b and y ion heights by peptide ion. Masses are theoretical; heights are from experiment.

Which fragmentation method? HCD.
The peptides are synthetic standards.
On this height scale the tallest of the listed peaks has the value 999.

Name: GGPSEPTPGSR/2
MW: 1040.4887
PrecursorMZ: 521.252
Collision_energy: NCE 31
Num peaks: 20
115.050 3 b2
175.119 8 y1
212.103 33 b3
259.140 3 y5++
262.151 3 y2
299.135 31 b4
307.666 13 y6++
319.172 6 y3
372.188 1 y7++
416.225 93 y4
428.178 85 b5
464.230 209 y9++
492.741 9 y10++
517.273 22 y5
525.230 1 b6
614.326 999 y6
626.278 11 b7
743.368 104 y7
830.400 90 y8
927.453 8 y9

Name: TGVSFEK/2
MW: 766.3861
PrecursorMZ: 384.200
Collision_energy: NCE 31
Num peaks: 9
147.113 368 y1
159.076 497 b2
258.145 273 b3
276.155 288 y2
423.224 247 y3
492.245 65 b5
510.256 999 y4
609.324 473 y5
666.346 920 y6

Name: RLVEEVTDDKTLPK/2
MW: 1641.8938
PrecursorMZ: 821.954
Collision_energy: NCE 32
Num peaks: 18
147.113 169 y1
244.166 999 y2
357.250 117 y3
458.297 61 y4
498.303 58 b4
586.392 93 y5
627.346 61 b5
643.833 203 b11++
700.375 172 b12++
701.419 55 y6
726.414 109 b6
748.901 56 b13++
827.462 58 b7
942.489 254 b8
1057.516 384 b9
1185.611 98 b10
1286.659 60 b11
1399.743 439 b12

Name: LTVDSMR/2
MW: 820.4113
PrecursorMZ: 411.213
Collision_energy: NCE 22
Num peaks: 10
175.119 18 y1
215.139 354 b2
304.147 47 y5++
306.159 11 y2
354.671 27 y6++
393.191 121 y3
429.234 10 b4
508.218 341 y4
607.287 999 y5
708.334 420 y6